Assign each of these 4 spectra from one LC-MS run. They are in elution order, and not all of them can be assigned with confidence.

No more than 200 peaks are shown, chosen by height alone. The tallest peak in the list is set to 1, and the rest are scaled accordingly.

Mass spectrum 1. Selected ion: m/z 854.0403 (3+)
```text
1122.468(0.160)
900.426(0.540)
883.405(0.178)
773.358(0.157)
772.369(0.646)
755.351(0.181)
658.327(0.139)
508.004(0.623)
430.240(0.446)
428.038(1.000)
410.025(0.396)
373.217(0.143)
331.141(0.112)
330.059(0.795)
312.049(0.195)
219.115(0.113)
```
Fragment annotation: 373.217 y3, 430.240 y4, 658.327 y6, 772.369 y7, 883.405 y8-17, 900.426 y8, 1122.468 b9
Hits:
- WSQYHDTGFYGNGFQNNNGPTR [very likely]
Matched intensity: 39%

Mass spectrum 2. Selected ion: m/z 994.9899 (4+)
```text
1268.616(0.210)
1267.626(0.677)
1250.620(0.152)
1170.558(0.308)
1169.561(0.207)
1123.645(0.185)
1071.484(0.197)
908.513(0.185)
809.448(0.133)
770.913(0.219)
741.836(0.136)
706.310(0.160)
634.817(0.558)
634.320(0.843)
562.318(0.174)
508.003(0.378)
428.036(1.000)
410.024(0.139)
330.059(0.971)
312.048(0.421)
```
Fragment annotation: 562.318 y5, 634.320 y13^2, 634.817 y13^2 iso1, 809.448 b9, 908.513 b10, 1169.561 y23^2, 1170.558 y12, 1250.620 y13-17, 1267.626 y13
Hits:
- KGGPLADGIVIT(ph)PSHNPPEDGGIKYNPPNGGPADTNVTK at M+2 [toss-up]
- KGGPLADGIVIT(ph)PSHN(deam)PPEDGGIKYNPPNGGPADTNVTK at M+1 [long shot]
A deamidated peptide is hard to tell from a heavier isotope of the unmodified one.

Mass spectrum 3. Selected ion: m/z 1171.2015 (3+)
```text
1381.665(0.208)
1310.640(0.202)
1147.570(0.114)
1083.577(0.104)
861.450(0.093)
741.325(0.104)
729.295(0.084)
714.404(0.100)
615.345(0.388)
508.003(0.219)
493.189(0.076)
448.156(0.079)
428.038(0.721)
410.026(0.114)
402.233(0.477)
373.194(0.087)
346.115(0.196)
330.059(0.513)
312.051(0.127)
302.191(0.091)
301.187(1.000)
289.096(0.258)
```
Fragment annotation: 289.096 internal C(cam)Q, 301.187 y3, 302.191 y3 iso1, 346.115 internal C(cam)QG, 373.194 b3, 402.233 y4, 493.189 internal C(cam)QGF, 615.345 y7, 714.404 y8, 861.450 y9, 1083.577 y12-64, 1147.570 y12, 1310.640 y13, 1381.665 y14
Hits:
- VIC(cam)QGFTGSQGTFHS(ph)EQAIAYGTQM(ox)VGGVTPGK at M+2 [long shot]
- VIC(cam)QGFTGS(ph)QGTFHSEQAIAYGTQM(ox)VGGVTPGK at M+2 [long shot]
- VIC(cam)QGFTGSQGT(ph)FHSEQAIAYGTQM(ox)VGGVTPGK at M+2 [long shot]
- VIC(cam)QGFT(ph)GSQGTFHSEQAIAYGTQM(ox)VGGVTPGK at M+2 [long shot]
The doubt is over which residue is modified.

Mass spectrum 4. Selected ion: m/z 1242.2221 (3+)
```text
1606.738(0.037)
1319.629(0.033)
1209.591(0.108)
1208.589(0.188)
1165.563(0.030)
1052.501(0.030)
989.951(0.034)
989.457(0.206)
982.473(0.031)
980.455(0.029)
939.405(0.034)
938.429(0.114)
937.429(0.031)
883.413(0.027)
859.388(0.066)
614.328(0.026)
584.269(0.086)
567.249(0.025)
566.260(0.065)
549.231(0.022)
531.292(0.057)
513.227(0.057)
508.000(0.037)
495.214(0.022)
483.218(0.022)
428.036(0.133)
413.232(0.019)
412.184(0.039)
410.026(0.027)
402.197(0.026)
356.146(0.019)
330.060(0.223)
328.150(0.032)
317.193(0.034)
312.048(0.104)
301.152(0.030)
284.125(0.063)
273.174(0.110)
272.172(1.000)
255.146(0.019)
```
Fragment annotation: 255.146 y2-17, 272.172 y2, 273.174 y2 iso1, 284.125 internal PEG, 328.150 b3, 356.146 internal PEE, 412.184 internal PEGQ, 483.218 internal PEGQA, 495.214 b5-18, 513.227 b5, 566.260 b6-18, 567.249 b6-17, 584.269 b6, 614.328 y5, 883.413 y8-98, 939.405 b9, 1052.501 b10, 1165.563 b11, 1208.589 y11-98, 1209.591 y11-98 iso1
Hits:
- TPEGQAPEEIITEQHDDVEAVEPEVS(ph)AEQVDPR at M+1 [very likely]
Matched intensity: 61% | From protein: Protein GrpE (grpE, A6TCM1) | Organism: Klebsiella pneumoniae

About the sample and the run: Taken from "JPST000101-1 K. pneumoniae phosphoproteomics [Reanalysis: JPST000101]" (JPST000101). Sample species: Klebsiella pneumoniae. Phosphoproteomics of bacteria using a phosphopeptide enrichment protocol designed to identify over 1000 phosphopeptides from a single bacterial sample, used to define serine/threonine phosphorylation motifs. Experimental condition: extract: phosphopeptide enrichment. The digestion used trypsin. Spectrometer: TripleTOF 5600.